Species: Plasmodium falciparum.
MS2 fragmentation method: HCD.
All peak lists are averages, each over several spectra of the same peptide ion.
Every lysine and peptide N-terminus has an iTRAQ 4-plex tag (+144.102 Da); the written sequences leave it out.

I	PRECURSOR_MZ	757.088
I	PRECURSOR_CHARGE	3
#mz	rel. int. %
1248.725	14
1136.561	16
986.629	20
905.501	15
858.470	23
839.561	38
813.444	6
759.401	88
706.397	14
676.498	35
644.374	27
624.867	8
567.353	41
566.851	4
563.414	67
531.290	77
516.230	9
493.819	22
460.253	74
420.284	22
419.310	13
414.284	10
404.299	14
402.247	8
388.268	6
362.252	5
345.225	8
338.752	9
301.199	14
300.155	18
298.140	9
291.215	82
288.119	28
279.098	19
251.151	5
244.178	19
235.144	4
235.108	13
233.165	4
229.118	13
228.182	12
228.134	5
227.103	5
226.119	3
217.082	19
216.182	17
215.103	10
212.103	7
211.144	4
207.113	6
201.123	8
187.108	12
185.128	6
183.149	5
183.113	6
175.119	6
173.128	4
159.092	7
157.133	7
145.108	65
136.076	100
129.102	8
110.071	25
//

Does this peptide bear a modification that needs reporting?
Modifications to report: none.

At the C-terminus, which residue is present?
Lysine (K)

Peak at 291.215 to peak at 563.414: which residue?
The residue matching the gap of 272.199 is lysine (K) with an iTRAQ 4-plex tag, residue mass 272.197.

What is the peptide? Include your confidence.
* VTDAIDVYDFFYIKK - 99%

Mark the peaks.
imm Y 136.08; whole tag 145.11; AI-CO internal 157.13; AI internal 185.13; DV-CO internal 187.11; ID-CO internal 201.12; DV internal 215.10; a1 216.18; TD internal 217.08; ID internal 229.12; b1 244.18; YD internal 279.10; TDA internal 288.12; y1 291.22; DAI internal 300.16; y3^2+ 338.75; b2 345.23; y4^2+ 420.28; b3 460.25; y5^2+ 493.82; b4 531.29; y2 563.41; y6^2+ 567.35; y7^2+ 624.87; b5 644.37; y3 676.50; y8^2+ 706.40; b6 759.40; y10^2+ 813.44; y4 839.56; b7 858.47; y12^2+ 905.50; y5 986.63; b9 1136.56; y7 1248.73